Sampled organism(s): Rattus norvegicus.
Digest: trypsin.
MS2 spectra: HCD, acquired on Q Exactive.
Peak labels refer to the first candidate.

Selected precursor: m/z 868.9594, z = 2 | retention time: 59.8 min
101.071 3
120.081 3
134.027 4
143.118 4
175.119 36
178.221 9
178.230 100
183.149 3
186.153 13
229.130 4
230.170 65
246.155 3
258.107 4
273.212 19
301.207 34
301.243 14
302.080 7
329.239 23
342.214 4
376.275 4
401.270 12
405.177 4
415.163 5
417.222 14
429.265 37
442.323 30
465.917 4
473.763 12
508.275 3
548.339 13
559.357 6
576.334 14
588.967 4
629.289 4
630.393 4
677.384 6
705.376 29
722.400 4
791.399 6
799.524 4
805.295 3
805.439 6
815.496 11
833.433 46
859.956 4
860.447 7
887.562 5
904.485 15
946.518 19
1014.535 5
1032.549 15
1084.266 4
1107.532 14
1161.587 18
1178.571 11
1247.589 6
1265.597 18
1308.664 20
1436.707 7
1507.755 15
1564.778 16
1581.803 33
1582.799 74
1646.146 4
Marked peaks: nothing assigned
Plausible peptides: unidentified
Precursor neutral mass: 1735.904 Da